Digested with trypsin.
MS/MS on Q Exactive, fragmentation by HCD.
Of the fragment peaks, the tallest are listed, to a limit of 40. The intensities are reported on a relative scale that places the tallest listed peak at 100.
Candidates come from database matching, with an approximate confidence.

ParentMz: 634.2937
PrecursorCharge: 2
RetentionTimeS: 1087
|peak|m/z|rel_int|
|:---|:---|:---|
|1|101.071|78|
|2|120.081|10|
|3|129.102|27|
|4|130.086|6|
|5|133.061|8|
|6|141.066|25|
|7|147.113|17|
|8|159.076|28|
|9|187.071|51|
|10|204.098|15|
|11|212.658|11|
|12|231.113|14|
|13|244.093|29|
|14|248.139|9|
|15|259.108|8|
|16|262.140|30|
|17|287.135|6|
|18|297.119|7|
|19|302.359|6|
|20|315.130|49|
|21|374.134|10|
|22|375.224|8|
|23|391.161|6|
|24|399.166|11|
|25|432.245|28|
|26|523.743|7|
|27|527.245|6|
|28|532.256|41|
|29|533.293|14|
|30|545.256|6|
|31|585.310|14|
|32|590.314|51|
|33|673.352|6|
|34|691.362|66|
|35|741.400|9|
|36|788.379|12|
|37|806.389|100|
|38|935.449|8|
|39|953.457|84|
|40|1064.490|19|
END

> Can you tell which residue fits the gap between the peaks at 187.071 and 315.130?
Subtraction gives 128.059, which matches the residue mass of glutamine (Q) (128.059).

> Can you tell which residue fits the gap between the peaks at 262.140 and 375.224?
The gap amounts to 113.084; the matching residue is leucine or isoleucine (L/I) at residue mass 113.084.

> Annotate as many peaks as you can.
y1 at 147.113, y2 at 262.140, y3 at 375.224, y4 at 432.245, y5 at 533.293, y6 at 590.314, y7 at 691.362, y8 at 806.389, y9 at 953.457, b2 at 187.071, b3 at 315.130, y1-18 at 129.102, y1-17 at 130.086, y7-18 at 673.352, y8-18 at 788.379, y9-18 at 935.449, y10-17 at 1064.490, y10-18^2+ at 532.256, b3-18 at 297.119, a2 at 159.076, a3 at 287.135, internal-DQ at 244.093, internal-DQF at 391.161, imm. Q at 101.071, imm. F at 120.081

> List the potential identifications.
ADQFDTGTGLDK
Confidence in the match: high, 99%

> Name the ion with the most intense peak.
Peak m/z 806.389 -> y8: the last 8 residues (DTGTGLDK), charge 1+.

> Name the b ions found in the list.
b2 and b3.

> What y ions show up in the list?
y1, y2, y3, y4, y5, y6, y7, y8 and y9.